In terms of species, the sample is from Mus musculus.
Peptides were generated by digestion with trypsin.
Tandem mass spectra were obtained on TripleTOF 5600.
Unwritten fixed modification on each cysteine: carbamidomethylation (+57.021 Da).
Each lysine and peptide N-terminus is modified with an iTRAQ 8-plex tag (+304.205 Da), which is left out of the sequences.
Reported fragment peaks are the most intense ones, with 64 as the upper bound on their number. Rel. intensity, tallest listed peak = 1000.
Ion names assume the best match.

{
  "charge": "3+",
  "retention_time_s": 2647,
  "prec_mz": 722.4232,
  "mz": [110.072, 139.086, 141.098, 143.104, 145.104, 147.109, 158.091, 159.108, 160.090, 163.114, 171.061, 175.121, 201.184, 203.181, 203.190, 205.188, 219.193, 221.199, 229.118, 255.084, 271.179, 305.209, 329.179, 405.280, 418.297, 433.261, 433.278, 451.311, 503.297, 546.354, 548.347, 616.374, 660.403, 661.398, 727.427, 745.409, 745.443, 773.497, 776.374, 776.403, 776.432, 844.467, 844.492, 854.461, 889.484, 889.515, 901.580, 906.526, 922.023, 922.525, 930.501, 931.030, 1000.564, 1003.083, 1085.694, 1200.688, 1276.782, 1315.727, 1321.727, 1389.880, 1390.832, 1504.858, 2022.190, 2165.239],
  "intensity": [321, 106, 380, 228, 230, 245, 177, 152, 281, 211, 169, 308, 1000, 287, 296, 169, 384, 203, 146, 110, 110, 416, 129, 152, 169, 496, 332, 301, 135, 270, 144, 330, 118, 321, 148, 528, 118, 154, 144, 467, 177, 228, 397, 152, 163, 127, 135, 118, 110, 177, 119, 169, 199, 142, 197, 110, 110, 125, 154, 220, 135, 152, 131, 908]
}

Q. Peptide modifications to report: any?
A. No, there is none to report.

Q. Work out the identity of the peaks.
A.
175.12,y1
503.30,y4
616.37,y5
745.41,y6
844.49,y7
1276.78,y8
1389.88,y9
433.28,b1
546.35,b2
776.40,b4
889.48,b5
661.40,b6(2+)
158.09,y1-17
271.18,y2-17
931.03,b11-17(2+)
405.28,a1
329.18,internal LSQ
305.21,tag ion

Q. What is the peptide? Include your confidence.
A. QLDDLKVELSQLR
Posterior probability: 99%
Runners-up: n/a

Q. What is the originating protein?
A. Large ribosomal subunit protein uL29 (Rpl35, Q6ZWV7), residues 20 to 32.

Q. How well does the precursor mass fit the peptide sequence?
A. The mass error is -9.2 ppm, as the calculated m/z is 722.4298.